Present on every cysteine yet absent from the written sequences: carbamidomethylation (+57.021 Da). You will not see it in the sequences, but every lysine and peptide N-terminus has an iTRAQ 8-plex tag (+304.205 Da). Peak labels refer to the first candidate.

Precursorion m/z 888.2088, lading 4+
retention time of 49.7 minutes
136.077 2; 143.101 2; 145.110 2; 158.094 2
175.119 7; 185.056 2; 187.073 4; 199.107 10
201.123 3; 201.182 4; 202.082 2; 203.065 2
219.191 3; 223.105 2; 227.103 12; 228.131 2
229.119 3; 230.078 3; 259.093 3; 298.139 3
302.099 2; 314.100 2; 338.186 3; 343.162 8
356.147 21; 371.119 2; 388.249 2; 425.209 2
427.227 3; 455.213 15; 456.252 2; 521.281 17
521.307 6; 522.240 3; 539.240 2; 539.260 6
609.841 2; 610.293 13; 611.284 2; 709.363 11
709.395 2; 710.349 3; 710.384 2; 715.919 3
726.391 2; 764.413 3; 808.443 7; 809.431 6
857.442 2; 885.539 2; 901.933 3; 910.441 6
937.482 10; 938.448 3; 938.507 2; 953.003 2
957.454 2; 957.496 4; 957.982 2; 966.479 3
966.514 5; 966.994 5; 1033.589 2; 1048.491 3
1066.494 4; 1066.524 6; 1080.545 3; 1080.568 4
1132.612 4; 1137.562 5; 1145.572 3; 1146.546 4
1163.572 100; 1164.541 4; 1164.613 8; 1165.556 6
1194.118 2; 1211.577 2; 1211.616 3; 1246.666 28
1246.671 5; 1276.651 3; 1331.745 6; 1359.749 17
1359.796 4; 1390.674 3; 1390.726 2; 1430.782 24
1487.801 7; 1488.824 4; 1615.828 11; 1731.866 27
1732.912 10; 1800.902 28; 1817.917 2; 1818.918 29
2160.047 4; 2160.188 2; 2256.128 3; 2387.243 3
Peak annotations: 136.077: imm. Y | 158.094: y1-NH3 | 175.119: y1 | 185.056: int DS-H2O | 187.073: int GE | 199.107: int PE-CO | 201.123: int SI | 202.082: int NS | 203.065: int DS | 227.103: int PE | 229.119: int ID | 230.078: int DN | 259.093: int EE | 302.099: int GEN[Deamidated] | 338.186: y2 | 343.162: int IDN | 356.147: int PEE | 425.209: y3 | 455.213: int PEEV | 521.281: b2 | 522.240: y4-NH3 | 539.260: y4 | 610.293: y5 | 709.363: y6 | 764.413: b4 | 808.443: y7 | 857.442: b14-H2O^2 | 937.482: y8 | 957.496: b16-H2O^2 | 957.982: b16-NH3^2 | 966.514: b16^2 | 1048.491: y9-H2O | 1066.524: y9 | 1080.568: b18^2 | 1132.612: b8 | 1137.562: b19^2 | 1145.572: y10-H2O | 1146.546: y10-NH3 | 1163.572: y10 | 1194.118: b20^2 | 1246.671: b9 | 1276.651: y11 | 1359.749: b10 | 1390.674: y12 | 1430.782: b11 | 1487.801: b12 | 1731.866: b14 | 1800.902: b15-H2O | 1818.918: b15 | 2256.128: b19-H2O | 2387.243: b20
Candidate: TDSRPSIANLAGEN[Deamidated]SIIDNLPEEVVANSYR
Confidence: 75%
Alternatives: none
Precursor neutral mass: 3548.806 Da

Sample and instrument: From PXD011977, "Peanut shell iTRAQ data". Taxon: Arachis hypogaea. Cleavage enzyme: trypsin. Instrument: TripleTOF 5600.